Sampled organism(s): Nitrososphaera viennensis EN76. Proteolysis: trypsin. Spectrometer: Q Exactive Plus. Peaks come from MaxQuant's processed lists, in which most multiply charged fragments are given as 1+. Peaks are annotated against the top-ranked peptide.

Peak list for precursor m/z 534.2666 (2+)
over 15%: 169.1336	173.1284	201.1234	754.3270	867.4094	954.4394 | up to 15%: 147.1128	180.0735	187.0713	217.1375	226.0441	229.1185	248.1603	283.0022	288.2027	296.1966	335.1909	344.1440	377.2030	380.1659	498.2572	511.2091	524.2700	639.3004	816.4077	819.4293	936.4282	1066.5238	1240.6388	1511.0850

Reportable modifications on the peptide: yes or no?
No.

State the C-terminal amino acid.
Lysine, i.e. K.

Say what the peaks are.
* 147.11 = y1 +K
* 248.16 = y2 +T
* 377.20 = y3 +E
* 524.27 = y4 +F
* 639.30 = y5 +D
* 754.33 = y6 +D
* 867.41 = y7 +I
* 954.44 = y8 +S
* 201.12 = b2 +IS
* 936.43 = y8-H2O
* 296.20 = b3-H2O
* 173.13 = a2
* 229.12 = int. ID
* 344.14 = int. IDD

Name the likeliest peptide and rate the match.
ISIDDFETK
ID confidence: almost certain, 99%
Runners-up: none

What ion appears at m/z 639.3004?
The peak at m/z 639.3004 belongs to y5, i.e. the last 5 residues (DFETK), charge 1+.

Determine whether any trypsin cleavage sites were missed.
It has none.

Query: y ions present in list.
y1, y2, y3, y4, y5, y6, y7 and y8.